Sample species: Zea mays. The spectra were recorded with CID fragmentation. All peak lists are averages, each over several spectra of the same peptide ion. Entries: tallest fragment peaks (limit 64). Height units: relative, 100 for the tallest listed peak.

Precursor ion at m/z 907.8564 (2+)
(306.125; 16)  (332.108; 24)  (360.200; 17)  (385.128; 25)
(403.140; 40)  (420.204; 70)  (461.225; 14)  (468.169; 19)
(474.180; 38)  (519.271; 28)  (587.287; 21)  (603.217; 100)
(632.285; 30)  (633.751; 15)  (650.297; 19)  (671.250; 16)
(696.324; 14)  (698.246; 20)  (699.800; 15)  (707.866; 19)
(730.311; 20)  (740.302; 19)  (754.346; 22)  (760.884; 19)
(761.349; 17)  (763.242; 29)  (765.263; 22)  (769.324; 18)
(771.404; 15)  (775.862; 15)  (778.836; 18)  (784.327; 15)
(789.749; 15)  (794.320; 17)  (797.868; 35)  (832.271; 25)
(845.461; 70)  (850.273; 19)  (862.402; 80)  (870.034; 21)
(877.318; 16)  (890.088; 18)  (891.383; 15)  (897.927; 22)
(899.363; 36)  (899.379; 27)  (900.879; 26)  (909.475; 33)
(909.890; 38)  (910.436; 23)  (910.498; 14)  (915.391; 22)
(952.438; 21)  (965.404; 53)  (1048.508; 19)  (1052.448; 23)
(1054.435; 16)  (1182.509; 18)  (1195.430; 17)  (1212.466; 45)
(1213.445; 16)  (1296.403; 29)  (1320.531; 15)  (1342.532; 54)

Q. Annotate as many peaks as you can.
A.
m/z 332.11: b(3)
m/z 385.13: b(4)-H2O
m/z 403.14: b(4)
m/z 420.20: y(4)
m/z 474.18: b(5)
m/z 519.27: y(5)
m/z 603.22: b(6)
m/z 632.29: y(6)-H2O
m/z 650.30: y(6)
m/z 671.25: y(12) 2+
m/z 698.25: y(13)-NH3 2+
m/z 761.35: y(7)-H2O
m/z 763.24: b(7)
m/z 784.33: y(15)-NH3 2+
m/z 832.27: b(8)-H2O
m/z 850.27: b(8)
m/z 965.40: y(9)
m/z 1052.45: y(10)
m/z 1195.43: y(11)-NH3
m/z 1212.47: y(11)
m/z 1296.40: b(12)

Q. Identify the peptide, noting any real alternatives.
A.
1) DDTAAEC[Carbamidomethyl]SDAEMVDASK	99%

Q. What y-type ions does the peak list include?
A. y4, y5, y6, y9, y10, y11 and y12.

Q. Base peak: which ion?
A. Assignment for m/z 603.217: b(6), i.e. the first 6 residues (DDTAAE), charge 1+.

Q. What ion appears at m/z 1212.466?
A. The peak at m/z 1212.466 belongs to y(11), i.e. the last 11 residues (CSDAEMVDASK), charge 1+.

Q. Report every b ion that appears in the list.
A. b3, b4, b5, b6, b7, b8 and b12.